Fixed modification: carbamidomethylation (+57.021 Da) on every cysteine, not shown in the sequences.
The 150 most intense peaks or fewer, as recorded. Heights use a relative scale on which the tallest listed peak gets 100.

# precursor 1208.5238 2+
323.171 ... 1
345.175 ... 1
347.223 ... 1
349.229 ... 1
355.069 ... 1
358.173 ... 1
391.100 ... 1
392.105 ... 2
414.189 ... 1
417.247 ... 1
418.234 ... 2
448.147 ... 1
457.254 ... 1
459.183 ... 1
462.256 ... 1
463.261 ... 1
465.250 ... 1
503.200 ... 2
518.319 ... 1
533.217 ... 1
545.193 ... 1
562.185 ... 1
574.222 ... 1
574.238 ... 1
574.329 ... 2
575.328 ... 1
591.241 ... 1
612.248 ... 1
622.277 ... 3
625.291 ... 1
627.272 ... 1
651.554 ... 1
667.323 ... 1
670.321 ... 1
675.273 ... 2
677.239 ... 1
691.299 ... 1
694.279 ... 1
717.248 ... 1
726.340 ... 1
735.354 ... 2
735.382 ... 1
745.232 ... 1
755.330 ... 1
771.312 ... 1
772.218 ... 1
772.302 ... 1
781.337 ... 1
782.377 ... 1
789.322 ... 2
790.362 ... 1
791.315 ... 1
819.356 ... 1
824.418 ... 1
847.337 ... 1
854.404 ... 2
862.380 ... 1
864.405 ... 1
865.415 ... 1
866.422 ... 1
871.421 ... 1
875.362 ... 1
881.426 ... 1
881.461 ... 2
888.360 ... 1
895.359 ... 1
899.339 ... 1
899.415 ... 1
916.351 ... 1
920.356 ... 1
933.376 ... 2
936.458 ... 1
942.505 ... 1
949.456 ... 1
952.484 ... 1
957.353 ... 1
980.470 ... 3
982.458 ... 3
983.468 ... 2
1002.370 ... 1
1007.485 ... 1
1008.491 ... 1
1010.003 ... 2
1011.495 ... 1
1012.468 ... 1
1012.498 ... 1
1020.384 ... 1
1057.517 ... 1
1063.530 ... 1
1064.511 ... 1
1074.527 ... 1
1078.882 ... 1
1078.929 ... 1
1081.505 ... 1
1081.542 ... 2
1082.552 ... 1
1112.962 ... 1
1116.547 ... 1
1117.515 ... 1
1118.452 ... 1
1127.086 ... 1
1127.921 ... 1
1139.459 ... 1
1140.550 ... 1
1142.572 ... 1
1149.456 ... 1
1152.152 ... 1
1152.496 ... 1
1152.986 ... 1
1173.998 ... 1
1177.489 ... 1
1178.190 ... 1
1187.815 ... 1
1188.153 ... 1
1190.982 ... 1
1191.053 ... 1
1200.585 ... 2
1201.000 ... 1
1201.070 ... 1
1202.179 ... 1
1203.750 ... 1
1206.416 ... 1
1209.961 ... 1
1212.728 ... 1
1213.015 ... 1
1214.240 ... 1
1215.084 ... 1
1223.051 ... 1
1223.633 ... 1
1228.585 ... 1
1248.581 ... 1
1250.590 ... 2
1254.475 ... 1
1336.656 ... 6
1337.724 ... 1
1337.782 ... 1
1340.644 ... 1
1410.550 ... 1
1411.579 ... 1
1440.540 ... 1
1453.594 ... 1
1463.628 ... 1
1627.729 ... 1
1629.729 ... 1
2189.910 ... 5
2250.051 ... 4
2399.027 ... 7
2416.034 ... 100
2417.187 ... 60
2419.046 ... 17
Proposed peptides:
1. INCDATNGSSFDQAAELCDSIK [0.90]
Modified residues: only the fixed ones; Bonds covered: 13 of 21; From protein: TadG/vWA-family protein CpaL (cpaL, A0A0H3C404); Location: 543-564; Observed mass: 2415.033 Da
Peak labels: 347.223 y3, 462.256 y4, 622.277 y5, 735.354 y6, 864.405 y7, 625.291 y11^2, 1627.729 y15, 503.200 b4, 574.222 b5, 675.273 b6, 789.322 b7, 933.376 b9, 1020.384 b10, 1410.550 b13, 1116.547 y10-18, 1117.515 y10-17, 862.380 y16-18^2, 771.312 b7-18, 772.302 b7-17, 916.351 b9-17, 1002.370 b10-18, 1149.456 b11-18, 2416.034 precursor, 865.415 y7 iso1, 866.422 y7 iso2
Likely co-fragmented peptide: ATVQGPDGQQVPVQMGSYGVGVSR, charge 2, m/z 1209.09; its peaks: 574.329 y6, 726.340 b8, 824.418 y8, 982.458 b10, 1336.656 y13

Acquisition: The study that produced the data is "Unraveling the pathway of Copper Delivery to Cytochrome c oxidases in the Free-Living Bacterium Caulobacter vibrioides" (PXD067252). Source organism: Caulobacter vibrioides NA1000. The sample: strain: NA1000; material: whole cells. Proteins were cut into peptides with trypsin. Tandem mass spectra were obtained on timsTOF Pro.